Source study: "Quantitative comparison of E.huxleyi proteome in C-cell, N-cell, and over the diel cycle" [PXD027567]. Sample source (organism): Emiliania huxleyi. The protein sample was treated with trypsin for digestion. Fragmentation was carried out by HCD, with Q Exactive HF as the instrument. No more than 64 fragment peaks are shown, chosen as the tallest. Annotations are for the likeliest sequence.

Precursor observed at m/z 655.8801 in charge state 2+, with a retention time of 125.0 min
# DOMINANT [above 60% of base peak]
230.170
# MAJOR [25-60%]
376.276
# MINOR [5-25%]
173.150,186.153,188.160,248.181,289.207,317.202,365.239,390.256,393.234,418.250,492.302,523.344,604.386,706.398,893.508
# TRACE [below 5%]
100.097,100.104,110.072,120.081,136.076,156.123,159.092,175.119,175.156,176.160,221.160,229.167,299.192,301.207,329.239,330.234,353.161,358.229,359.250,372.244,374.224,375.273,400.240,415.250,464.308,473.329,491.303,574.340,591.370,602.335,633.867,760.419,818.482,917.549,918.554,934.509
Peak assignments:
376.276 y1
523.344 y2
893.508 y5
317.202 b1
418.250 b2
602.335 b4
359.250 y1-NH3
400.240 b2-H2O
289.207 a1
390.256 a2
574.340 a4
120.081 imm. F
159.092 imm. W
230.170 whole tag
Candidate: [+229.1629]-STPSWFK[+229.1629]
Match probability: 0.98
PTMs: a TMT 6/10/11-plex tag on the N-terminus and a TMT 6/10/11-plex tag on K7; Mass error: +1.5 ppm; Matched intensity: 58%; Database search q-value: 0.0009; Order not fixed by the main ion series: P3-S4
Further peaks fit a co-eluting peptide: [+229.1629]-YVVDIDK[+229.1629] (2+), giving y2 491.303, b2 492.302, b3 591.370, y3 604.386, b4 706.398, y5 818.482, y6 917.549, b6 934.509